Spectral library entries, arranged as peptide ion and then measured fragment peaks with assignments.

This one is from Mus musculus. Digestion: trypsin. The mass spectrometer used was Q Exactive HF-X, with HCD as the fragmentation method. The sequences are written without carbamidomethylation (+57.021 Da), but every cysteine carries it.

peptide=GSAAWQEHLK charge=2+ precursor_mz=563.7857
	mz 840.438 int 100 assignment y6
	mz 198.087 int 94 assignment b3-H2O
	mz 129.102 int 83 assignment y1-H2O
	mz 654.358 int 54 assignment y5
	mz 911.473 int 46 assignment y7
	mz 147.113 int 46 assignment y1
	mz 216.098 int 46 assignment b3
	mz 185.165 int 33
	mz 102.055 int 29 assignment immonium E
	mz 287.135 int 29 assignment b4
	mz 526.300 int 29 assignment y4
	mz 159.092 int 26 assignment immonium W
	mz 130.086 int 25 assignment y1-NH3
	mz 456.242 int 25 assignment y7^2
	mz 397.256 int 25 assignment y3
	mz 420.722 int 24 assignment y6^2
	mz 275.207 int 20
	mz 175.119 int 20
	mz 110.072 int 18 assignment immonium H
	mz 630.815 int 18
	mz 982.514 int 18 assignment y8
	mz 260.198 int 17 assignment y2
	mz 555.291 int 17
	mz 491.759 int 17 assignment y8^2
	mz 136.076 int 17
	mz 145.061 int 16 assignment b2
	mz 259.140 int 16 assignment a4
	mz 637.336 int 15 assignment y5-NH3
	mz 551.771 int 15
	mz 462.239 int 15
	mz 554.792 int 15
	mz 226.083 int 15
	mz 722.875 int 15
	mz 558.275 int 15
	mz 541.810 int 14
	mz 288.203 int 14
	mz 255.145 int 13
	mz 636.347 int 13 assignment y5-H2O
	mz 650.253 int 13
	mz 153.066 int 13
	mz 546.272 int 13
	mz 687.356 int 12
	mz 101.071 int 12 assignment immonium Q
	mz 117.066 int 11 assignment a2
	mz 213.160 int 11
	mz 738.323 int 11
	mz 120.081 int 11
	mz 215.905 int 11
	mz 607.287 int 11
	mz 412.210 int 11 assignment y6-NH3^2
	mz 242.113 int 11
	mz 779.364 int 10
	mz 661.349 int 10
	mz 694.331 int 10
	mz 297.120 int 10
	mz 660.821 int 10
	mz 380.194 int 10 assignment int EHL
	mz 525.285 int 10
	mz 226.118 int 9
	mz 269.124 int 9 assignment b4-H2O
	mz 115.087 int 9
	mz 557.603 int 9
	mz 765.363 int 9
	mz 729.823 int 9
Probability: 99%

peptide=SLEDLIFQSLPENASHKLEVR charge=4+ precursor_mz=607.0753
	mz 549.318 int 100
	mz 640.342 int 56 assignment y11^2
	mz 823.475 int 38
	mz 173.129 int 29 assignment a2
	mz 120.081 int 25 assignment immonium F
	mz 303.927 int 21
	mz 710.430 int 18
	mz 774.945 int 18
	mz 127.051 int 17
	mz 740.401 int 17 assignment y13^2
	mz 173.056 int 14
	mz 201.124 int 14 assignment b2
	mz 159.113 int 11
	mz 129.103 int 11
	mz 543.647 int 10
	mz 147.113 int 10
	mz 637.336 int 10
	mz 199.108 int 9
	mz 427.235 int 9 assignment y11^3
	mz 745.962 int 8
	mz 145.061 int 8
	mz 750.419 int 8
	mz 227.103 int 8
	mz 274.187 int 8 assignment y2
	mz 877.963 int 7 assignment y15^2
	mz 244.166 int 7
	mz 694.378 int 7
	mz 101.072 int 7 assignment immonium Q
	mz 598.839 int 6
	mz 540.268 int 6 assignment b5-H2O
	mz 358.163 int 6 assignment int LED
	mz 527.294 int 6 assignment y9^2
	mz 795.925 int 6
	mz 260.197 int 6
	mz 738.426 int 6
	mz 110.072 int 6 assignment immonium H
	mz 276.135 int 6
	mz 543.317 int 6
	mz 697.383 int 5 assignment y12^2 isotope
	mz 671.361 int 5 assignment b6
	mz 695.445 int 5
	mz 795.495 int 5
	mz 623.339 int 5 assignment y16^3
	mz 631.836 int 5 assignment y11-H2O^2 isotope
	mz 175.120 int 5 assignment y1
	mz 558.280 int 5 assignment b5
	mz 816.478 int 5
	mz 199.181 int 4
	mz 130.086 int 4
	mz 597.357 int 4
	mz 427.899 int 4
	mz 693.879 int 4
	mz 674.905 int 4
	mz 445.193 int 4 assignment b4
	mz 696.881 int 4 assignment y12^2
	mz 102.056 int 4 assignment immonium E
	mz 675.418 int 4
	mz 398.224 int 4
	mz 1053.578 int 4 assignment y9
	mz 701.911 int 4
	mz 187.108 int 3
	mz 631.338 int 3 assignment y11-H2O^2
	mz 165.102 int 3
	mz 466.316 int 3
Probability: 99%